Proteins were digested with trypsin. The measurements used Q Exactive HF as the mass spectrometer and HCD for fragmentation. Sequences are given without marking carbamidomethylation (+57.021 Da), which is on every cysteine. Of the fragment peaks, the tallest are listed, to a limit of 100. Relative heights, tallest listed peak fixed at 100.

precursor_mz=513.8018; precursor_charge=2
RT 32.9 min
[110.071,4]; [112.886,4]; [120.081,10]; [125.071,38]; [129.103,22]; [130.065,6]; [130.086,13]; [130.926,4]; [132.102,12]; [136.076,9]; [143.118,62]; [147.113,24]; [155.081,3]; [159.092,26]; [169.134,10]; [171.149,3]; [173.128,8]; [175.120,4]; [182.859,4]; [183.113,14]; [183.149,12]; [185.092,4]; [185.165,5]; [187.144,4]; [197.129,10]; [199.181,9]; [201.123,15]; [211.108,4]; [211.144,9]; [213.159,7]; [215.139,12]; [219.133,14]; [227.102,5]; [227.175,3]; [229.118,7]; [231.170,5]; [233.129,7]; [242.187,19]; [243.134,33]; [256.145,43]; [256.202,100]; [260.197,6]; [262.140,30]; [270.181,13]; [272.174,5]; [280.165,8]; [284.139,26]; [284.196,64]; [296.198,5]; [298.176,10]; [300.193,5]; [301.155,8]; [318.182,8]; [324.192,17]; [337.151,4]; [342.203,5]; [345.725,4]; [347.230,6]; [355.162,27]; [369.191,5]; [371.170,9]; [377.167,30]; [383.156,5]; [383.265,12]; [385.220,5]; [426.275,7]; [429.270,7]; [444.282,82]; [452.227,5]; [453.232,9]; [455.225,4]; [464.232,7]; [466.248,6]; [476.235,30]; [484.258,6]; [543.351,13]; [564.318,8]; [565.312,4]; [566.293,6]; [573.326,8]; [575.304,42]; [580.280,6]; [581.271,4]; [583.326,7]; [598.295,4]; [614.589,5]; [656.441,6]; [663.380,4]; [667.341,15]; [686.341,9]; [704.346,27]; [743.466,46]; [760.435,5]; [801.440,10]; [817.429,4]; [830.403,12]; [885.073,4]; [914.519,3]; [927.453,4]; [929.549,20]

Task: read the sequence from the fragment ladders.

Precursor at m/z 513.8018 and 2+, hence neutral mass 1025.589 Da.

y ions, from the C-terminus, starting at water plus a proton (19.018):
y1 147.113: +128.095 = K
y2 260.197: +113.084 = L/I
y3 347.230: +87.033 = S
y4 444.282: +97.052 = P
y5 543.351: +99.069 = V
y6 656.441: +113.090 = L/I
y7 743.466: +87.025 = S
y8 929.549: +186.083 = W
Last y ion to whole peptide (MH+): 97.05 = P

We read the b series from the N-terminus, starting from a proton (1.007):
b2 284.139: +283.132 = a gap that could be P + W
b3 371.170: +87.031 = S
b4 484.258: +113.088 = L/I
b5 583.326: +99.068 = V

PWSIVPSIK is the matched peptide, and its calculated mass is 1025.591 Da. The masses do not tell L from I, so that choice is not read from the ladders.

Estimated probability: 99%
Assignments:
- 147.113: y1
- 260.197: y2
- 347.230: y3
- 444.282: y4
- 543.351: y5
- 656.441: y6
- 743.466: y7
- 929.549: y8
- 284.139: b2
- 371.170: b3
- 484.258: b4
- 583.326: b5
- 129.103: y1-H2O
- 130.086: y1-NH3
- 242.187: y2-H2O
- 426.275: y4-H2O
- 466.248: b4-H2O
- 565.312: b5-H2O
- 256.145: a2
- 280.165: internal PSI-H2O
- 298.176: internal PSI
- 300.193: internal SIV
- 159.092: imm W